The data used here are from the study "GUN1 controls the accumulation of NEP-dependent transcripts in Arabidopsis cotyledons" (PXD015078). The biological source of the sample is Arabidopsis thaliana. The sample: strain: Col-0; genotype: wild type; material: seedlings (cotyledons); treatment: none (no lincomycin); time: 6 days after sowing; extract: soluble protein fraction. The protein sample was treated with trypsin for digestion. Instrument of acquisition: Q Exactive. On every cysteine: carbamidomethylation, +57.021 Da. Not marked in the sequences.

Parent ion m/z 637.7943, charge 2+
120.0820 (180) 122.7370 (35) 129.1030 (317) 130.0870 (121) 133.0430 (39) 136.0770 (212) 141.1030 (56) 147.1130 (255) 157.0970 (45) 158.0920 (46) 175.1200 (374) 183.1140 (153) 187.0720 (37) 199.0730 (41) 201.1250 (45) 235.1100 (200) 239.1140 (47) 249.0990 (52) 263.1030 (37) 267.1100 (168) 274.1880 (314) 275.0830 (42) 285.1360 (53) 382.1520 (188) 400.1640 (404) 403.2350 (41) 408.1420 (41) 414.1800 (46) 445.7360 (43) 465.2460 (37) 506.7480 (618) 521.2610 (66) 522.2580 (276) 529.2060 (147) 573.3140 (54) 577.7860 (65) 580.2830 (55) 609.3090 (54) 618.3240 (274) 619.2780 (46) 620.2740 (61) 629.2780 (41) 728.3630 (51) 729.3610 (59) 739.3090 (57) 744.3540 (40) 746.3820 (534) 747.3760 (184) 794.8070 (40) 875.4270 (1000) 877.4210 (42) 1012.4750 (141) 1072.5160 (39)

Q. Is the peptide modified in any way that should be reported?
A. Negative.

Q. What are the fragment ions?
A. {"175.1200": "y1", "274.1880": "y2", "403.2350": "y3", "618.3240": "y5", "746.3820": "y6", "875.4270": "y7", "1012.4750": "y8", "506.7480": "y8++", "580.2830": "y9++", "263.1030": "b2", "400.1640": "b3", "529.2060": "b4", "158.0920": "y1-NH3", "728.3630": "y6-H2O", "729.3610": "y6-NH3", "382.1520": "b3-H2O", "235.1100": "a2", "629.2780": "prec-NH3++", "239.1140": "int HE-CO", "249.0990": "int HE-H2O", "267.1100": "int HE", "285.1360": "int FH", "414.1800": "int FHE", "120.0820": "imm F"}

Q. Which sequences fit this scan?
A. DFHEQSQEVR (very high, 99%)